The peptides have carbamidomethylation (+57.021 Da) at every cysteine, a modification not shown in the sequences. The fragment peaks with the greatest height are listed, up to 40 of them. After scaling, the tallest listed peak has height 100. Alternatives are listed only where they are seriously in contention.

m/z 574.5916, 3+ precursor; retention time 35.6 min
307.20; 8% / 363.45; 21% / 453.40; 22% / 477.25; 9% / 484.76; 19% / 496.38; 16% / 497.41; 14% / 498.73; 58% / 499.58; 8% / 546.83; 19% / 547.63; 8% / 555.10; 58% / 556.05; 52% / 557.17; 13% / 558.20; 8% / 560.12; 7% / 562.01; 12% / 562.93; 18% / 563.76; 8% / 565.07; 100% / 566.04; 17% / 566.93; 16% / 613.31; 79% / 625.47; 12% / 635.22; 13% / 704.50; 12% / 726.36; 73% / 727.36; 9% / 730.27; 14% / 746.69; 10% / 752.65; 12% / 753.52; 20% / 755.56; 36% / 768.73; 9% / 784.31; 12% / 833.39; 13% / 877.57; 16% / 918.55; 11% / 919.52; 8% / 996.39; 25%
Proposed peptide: VLGGSSAM[+15.9949]NYLCYDR
Confidence: very likely, 90%
PTMs: oxidation on M8
Molecular formula: C72H112N20O25S2
Precursor mass error: -1.1 ppm
Bonds covered: 5 of 14
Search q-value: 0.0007
Stretches of unproven order: V1-L2, G3-N9, Y13-R15
Peak assignments:
307.20; 8% y4++ / 363.45; 21% ? / 453.40; 22% ? / 477.25; 9% ? / 484.76; 19% ? / 496.38; 16% ? / 497.41; 14% ? / 498.73; 58% b10++ / 499.58; 8% ? / 546.83; 19% ? / 547.63; 8% ? / 555.10; 58% b11++ / 556.05; 52% ? / 557.17; 13% ? / 558.20; 8% ? / 560.12; 7% ? / 562.01; 12% ? / 562.93; 18% ? / 563.76; 8% ? / 565.07; 100% ? / 566.04; 17% ? / 566.93; 16% ? / 613.31; 79% y4 / 625.47; 12% ? / 635.22; 13% b12++ / 704.50; 12% ? / 726.36; 73% y5 / 727.36; 9% y5 M+1 / 730.27; 14% ? / 746.69; 10% ? / 752.65; 12% ? / 753.52; 20% ? / 755.56; 36% y13++ / 768.73; 9% ? / 784.31; 12% ? / 833.39; 13% b9 / 877.57; 16% ? / 918.55; 11% ? / 919.52; 8% ? / 996.39; 25% b10

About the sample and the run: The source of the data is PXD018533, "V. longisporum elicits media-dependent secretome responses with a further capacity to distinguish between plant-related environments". The sample comes from Verticillium longisporum. Sample conditions: strain: Vl43; material: culture supernatant (exoproteome); medium: simulated xylem medium; time: 4 days in test medium after 4 days pre-culture. Digestion: trypsin. MS instrument: LTQ Orbitrap Velos | fragmentation: CID. Fragments were measured at unit resolution, so match them within 0.5 m/z.